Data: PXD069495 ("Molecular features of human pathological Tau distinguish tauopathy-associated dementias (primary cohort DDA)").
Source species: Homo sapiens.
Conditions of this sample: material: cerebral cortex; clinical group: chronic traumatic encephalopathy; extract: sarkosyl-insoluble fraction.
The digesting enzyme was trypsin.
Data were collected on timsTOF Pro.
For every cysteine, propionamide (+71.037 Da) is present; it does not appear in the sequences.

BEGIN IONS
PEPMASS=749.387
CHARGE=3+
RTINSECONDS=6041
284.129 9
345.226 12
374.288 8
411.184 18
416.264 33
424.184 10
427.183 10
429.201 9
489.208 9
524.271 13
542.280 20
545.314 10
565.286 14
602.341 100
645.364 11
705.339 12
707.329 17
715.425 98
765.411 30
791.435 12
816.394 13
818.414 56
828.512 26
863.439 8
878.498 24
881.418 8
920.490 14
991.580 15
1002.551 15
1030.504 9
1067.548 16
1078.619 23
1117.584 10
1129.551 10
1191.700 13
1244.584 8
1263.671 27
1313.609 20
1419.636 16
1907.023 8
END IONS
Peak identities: 345.226 y3 +IGR, 416.264 y4 +A, 602.341 y5 +W, 715.425 y6 +L, 828.512 y7 +L, 1002.551 y8 +C, 1117.584 y9 +D, 705.339 b6, 818.414 b7 +I, 1030.504 b9 +PD, 1129.551 b10 +V, 1244.584 b11 +D, 427.183 int. PDVD
Candidate peptides:
- LPVM(+15.99)TM(+15.99)IPDVDCLLWAIGR 99%
Mods: oxidation on M4 and oxidation on M6
Chemical formula: C100H164N24O28S3
Calculated monoisotopic mass: 2245.1309 Da
Intensity explained: 50%
Cleavages seen: 10 of 18
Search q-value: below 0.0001
Protein match: Glutathione reductase, mitochondrial (GSR, P00390)
Residues: 317-335
Residues whose order the peaks leave open: L1-M6, P8-D9, I17-R19